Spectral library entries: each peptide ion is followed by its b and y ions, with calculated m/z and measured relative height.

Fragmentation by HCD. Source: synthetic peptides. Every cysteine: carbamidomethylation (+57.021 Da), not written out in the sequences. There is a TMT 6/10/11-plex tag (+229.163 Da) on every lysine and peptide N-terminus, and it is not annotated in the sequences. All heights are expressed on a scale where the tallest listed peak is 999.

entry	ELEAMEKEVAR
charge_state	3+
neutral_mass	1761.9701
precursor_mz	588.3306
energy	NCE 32
#m/z intensità assegnazione
175.1190 440 y1
246.1561 20 y2
345.2245 120 y3
359.2128 80 b1
416.2661 110 y5^2
472.2969 50 b2
474.2671 20 y4
480.7874 20 y6^2
546.3077 30 y7^2
581.8262 180 y8^2
601.3395 130 b3
645.3624 130 b7^2
646.3475 70 y9^2
672.3766 110 b4
702.8895 170 y10^2
709.8837 410 b8^2
759.4179 290 b9^2
794.9365 340 b10^2
803.4171 999 b5
932.4597 40 b6

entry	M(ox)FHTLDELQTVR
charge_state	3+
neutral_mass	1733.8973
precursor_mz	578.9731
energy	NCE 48
#m/z intensità assegnazione
175.1190 999 y1
274.1874 240 y2
331.1701 204 b3^2
375.2350 278 y3
377.2056 906 b1
381.6939 92 b4^2
487.2693 55 y8^2
495.7495 74 b6^2
503.2936 278 y4
524.2740 444 b2
560.2708 37 b7^2
616.3777 407 y5
661.3329 74 b3
745.4203 444 y6
860.4472 351 y7
973.5313 185 y8
1074.5790 74 y9

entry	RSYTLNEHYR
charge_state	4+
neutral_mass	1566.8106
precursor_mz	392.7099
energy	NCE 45
#m/z intensità assegnazione
175.1190 999 y1
193.6393 230 b1^2
237.1553 250 b2^2
238.1242 100 y3^2
318.6870 100 b3^2
338.1823 659 y2
369.2108 60 b4^2
386.2713 50 b1
425.7528 20 b5^2
473.3033 30 b2
475.2412 160 y3
482.7743 40 b6^2
604.2838 30 y4
636.3667 30 b3
718.3267 50 y5
737.4144 70 b4

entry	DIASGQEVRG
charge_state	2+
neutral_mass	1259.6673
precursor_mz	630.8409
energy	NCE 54
#m/z intensità assegnazione
232.1404 100 y2
331.2088 250 y3
345.1971 999 b1
458.2812 320 b2
460.2514 10 y4
529.3184 220 b3
616.3503 100 b4
673.3718 70 b5
801.4304 30 b6
803.4006 10 y8
916.4847 20 y9

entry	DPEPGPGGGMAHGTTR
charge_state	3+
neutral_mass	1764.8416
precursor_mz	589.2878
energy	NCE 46
#m/z intensità assegnazione
175.1190 220 y1
276.1666 50 y2
286.1510 120 y5^2
345.1971 839 b1
377.2143 30 y3
434.2358 290 y4
442.2499 280 b2
444.2112 40 y9^2
472.7220 30 y10^2
521.2484 50 y11^2
549.7591 20 y12^2
571.2947 999 y5
642.3318 160 y6
668.3453 50 b4
725.3668 270 b5
773.3723 30 y7
830.3937 50 y8
887.4152 80 y9
944.4366 210 y10
993.4839 40 b9
1041.4894 50 y11
1098.5109 60 y12
1195.5637 20 y13

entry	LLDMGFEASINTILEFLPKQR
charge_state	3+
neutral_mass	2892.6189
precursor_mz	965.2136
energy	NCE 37
#m/z intensità assegnazione
175.1190 340 y1
303.1775 60 y2
343.2543 679 b1
379.2477 220 y4^2
456.3383 280 b2
509.3240 120 y6^2
571.3653 809 b3
630.3873 100 y8^2
660.4354 70 y3
702.4058 240 b4
757.4882 579 y4
759.4272 999 b5
870.5723 180 y5
906.4957 679 b6
1017.6407 410 y6
1035.5382 559 b7
1106.5753 290 b8
1146.6832 400 y7
1193.6074 420 b9
1259.7673 659 y8
1372.8514 220 y9
1473.8990 140 y10
1587.9420 240 y11

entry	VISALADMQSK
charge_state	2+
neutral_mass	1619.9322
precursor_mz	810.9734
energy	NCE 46
#m/z intensità assegnazione
329.2386 999 b1
376.2757 370 y1
442.3227 400 b2
463.3078 210 y2
529.3547 490 b3
591.3663 90 y3
600.3918 350 b4
713.4759 160 b5
722.4068 150 y4
784.5130 50 b6
837.4338 40 y5
899.5400 210 b7
908.4709 50 y6
1021.5549 20 y7

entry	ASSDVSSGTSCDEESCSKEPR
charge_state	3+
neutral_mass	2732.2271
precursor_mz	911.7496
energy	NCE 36
#m/z intensità assegnazione
175.1190 200 y1
272.1717 999 y2
301.2073 220 b1
388.2393 110 b2
503.2711 80 y6^2
546.7871 220 y7^2
590.2983 739 b4
611.3084 110 y8^2
675.8297 350 y9^2
689.3668 190 b5
776.3987 210 b6
863.4308 150 b7
920.4523 90 b8
935.9091 140 y14^2
1021.4999 130 b9
1072.4753 330 y17^2
1092.5669 180 y7
1129.9888 100 y18^2
1217.0208 130 y20^2
1231.5386 300 b19^2
1350.6521 90 y9
1383.5896 230 b12

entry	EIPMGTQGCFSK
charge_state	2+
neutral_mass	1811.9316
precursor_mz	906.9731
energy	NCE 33
#m/z intensità assegnazione
359.2128 999 b1
376.2757 130 y1
463.3078 140 y2
472.2969 819 b2
569.3496 40 b3
610.3762 80 y3
671.3282 140 y10^2
700.3901 60 b4
727.8703 40 y11^2
757.4116 30 b5
770.4068 40 y4
827.4283 130 y5
858.4592 30 b6
955.4869 50 y6
986.5178 30 b7
1043.5393 10 b8
1056.5345 40 y7
1113.5560 90 y8
1203.5699 10 b9
1244.5964 30 y9
1341.6493 350 y10
1454.7333 40 y11

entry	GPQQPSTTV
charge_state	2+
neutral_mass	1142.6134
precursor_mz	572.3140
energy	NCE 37
#m/z intensità assegnazione
118.0863 30 y1
219.1339 210 y2
287.1917 100 b1
320.1816 30 y3
384.2444 20 b2
504.2664 80 y5
512.3030 470 b3
640.3616 999 b4
737.4144 10 b5
824.4464 130 b6
925.4941 50 b7

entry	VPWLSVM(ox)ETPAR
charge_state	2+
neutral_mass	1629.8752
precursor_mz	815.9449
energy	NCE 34
#m/z intensità assegnazione
175.1190 50 y1
329.2386 999 b1
343.2088 50 y3
426.2914 10 b2
444.2565 110 y4
573.2991 20 y5
612.3707 30 b3
651.8292 50 y11^2
720.3345 10 y6
725.4548 50 b4
812.4868 30 b5
906.4349 40 y8
911.5552 20 b6
1019.5190 30 y9
1187.6332 10 b8
1288.6809 10 b9
1302.6511 210 y11